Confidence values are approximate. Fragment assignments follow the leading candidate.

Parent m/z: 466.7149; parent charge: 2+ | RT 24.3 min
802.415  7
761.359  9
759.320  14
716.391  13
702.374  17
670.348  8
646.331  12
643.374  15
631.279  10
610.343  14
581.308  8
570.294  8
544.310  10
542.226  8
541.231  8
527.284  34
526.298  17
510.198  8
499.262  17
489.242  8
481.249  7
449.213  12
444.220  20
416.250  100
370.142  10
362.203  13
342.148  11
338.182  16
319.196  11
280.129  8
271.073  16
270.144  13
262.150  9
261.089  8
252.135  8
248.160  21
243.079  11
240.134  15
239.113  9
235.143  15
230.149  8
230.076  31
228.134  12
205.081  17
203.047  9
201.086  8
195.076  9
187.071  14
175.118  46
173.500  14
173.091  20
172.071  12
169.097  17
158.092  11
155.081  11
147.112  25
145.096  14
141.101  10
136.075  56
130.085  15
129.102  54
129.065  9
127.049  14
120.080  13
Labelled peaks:
120.08,F immonium
129.10,y1-H2O
130.09,y1-NH3
147.11,y1
172.07,b2
362.20,y3
481.25,y4-H2O
499.26,y4
646.33,y5
761.36,y6
Rank 1: GNDFHTNK - strong
Modified residues: none
Monoisotopic mass: 931.4148 Da
Precursor mass error: +0.5 ppm
Bonds covered: 5 of 7
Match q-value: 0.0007
Observed mass: 931.415 Da
Order not shown by the fragments: G1-N2, T6-N7

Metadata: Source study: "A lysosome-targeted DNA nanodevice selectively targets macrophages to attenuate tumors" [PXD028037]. Source species: Mus musculus. The study asks why tumor-associated macrophages cross-present antigens poorly, linking this to hyperactive lysosomal cysteine protease activity, and tests a lysosome-targeted DNA nanodevice (E64-DNA) that inhibits these proteases in mouse tumor models. Proteomics compared whole-cell lysates of M1 and M2 bone marrow-derived macrophages and sorted M1-like and M2-like tumor-associated macrophages. Protease: trypsin. Fragmentation: HCD; instrument: Orbitrap Fusion Lumos.